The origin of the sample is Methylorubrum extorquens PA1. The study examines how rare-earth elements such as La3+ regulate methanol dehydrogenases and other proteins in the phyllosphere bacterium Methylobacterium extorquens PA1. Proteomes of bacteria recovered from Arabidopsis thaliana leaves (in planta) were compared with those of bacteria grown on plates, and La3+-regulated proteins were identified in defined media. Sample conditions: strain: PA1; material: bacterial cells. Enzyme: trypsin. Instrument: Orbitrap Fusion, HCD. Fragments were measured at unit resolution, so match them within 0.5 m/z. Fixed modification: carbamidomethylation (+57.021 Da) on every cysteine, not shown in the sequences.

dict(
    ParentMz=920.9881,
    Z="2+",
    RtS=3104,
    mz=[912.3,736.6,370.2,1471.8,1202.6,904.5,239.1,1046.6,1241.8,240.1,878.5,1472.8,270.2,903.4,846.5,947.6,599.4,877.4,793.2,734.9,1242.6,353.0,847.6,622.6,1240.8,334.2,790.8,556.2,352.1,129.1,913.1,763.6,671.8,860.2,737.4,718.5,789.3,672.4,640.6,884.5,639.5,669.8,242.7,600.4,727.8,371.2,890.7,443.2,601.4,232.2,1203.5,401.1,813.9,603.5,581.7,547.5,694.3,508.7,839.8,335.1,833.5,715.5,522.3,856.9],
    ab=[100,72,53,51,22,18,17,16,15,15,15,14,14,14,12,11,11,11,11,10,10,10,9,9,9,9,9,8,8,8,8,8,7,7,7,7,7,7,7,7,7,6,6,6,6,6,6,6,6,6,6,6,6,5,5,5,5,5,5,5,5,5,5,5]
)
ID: QKIPGDGVVTGWGTVNGR, 0.99
Chemical formula: C80H129N25O25; Error: +1.4 ppm; Explained intensity: 54%; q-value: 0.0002; Measured neutral mass: 1839.962 Da
Annotation: 912.3 is precursor-H2O²⁺ | 736.6 is y15²⁺ | 370.2 is b3 | 1471.8 is y15 | 1202.6 is y12 | 239.1 is b2-H2O | 1046.6 is y10 | 1472.8 is y15 isotope | 846.5 is y8 | 947.6 is y9 | 877.4 is b9-NH3 | 793.2 is y16²⁺ | 789.3 is y7 | 639.5 is b6 | 371.2 is b3 isotope | 232.2 is y2 | 1203.5 is y12 isotope | 603.5 is y6 | 856.9 is y17²⁺